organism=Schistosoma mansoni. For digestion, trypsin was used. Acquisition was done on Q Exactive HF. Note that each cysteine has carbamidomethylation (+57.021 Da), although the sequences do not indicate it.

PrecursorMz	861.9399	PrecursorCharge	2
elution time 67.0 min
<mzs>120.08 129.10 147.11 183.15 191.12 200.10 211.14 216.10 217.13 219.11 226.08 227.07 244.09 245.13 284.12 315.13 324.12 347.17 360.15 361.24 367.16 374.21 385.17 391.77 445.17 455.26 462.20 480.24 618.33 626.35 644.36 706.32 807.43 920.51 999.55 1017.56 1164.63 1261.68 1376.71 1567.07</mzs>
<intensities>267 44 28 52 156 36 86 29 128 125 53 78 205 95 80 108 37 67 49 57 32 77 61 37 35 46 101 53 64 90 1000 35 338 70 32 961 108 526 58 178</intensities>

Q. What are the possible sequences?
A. FAQDPFPLYPGETLK
P(correct): 0.99
Other possibilities: none in contention

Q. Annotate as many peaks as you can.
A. [(120.08, "immonium F"), (129.10, "y1-H2O"), (147.11, "y1"), (183.15, "int PL-CO"), (191.12, "a2"), (200.10, "int AQ"), (211.14, "int PL"), (216.10, "int QD-CO"), (217.13, "int PF-CO"), (219.11, "b2"), (244.09, "int QD"), (245.13, "int PF"), (284.12, "int PGE"), (315.13, "int AQD"), (347.17, "b3"), (360.15, "int DPF"), (361.24, "y3"), (374.21, "int PLY"), (385.17, "int PGET"), (445.17, "b4-NH3"), (455.26, "int PFPL"), (462.20, "b4"), (618.33, "int PFPLY"), (626.35, "y6-H2O"), (644.36, "y6"), (706.32, "b6"), (807.43, "y7"), (920.51, "y8"), (999.55, "y9-H2O"), (1017.56, "y9"), (1164.63, "y10"), (1261.68, "y11"), (1376.71, "y12")]

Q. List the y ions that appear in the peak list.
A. y1, y3, y6, y7, y8, y9, y10, y11 and y12.

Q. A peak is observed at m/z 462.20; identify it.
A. At m/z 462.20 the ion is b4, which denotes the first 4 residues (FAQD), charge 1+.

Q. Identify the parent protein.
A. Major vault protein (A0A5K4F4G0), residues 94 to 108 (other genes whose proteins hold it: 1).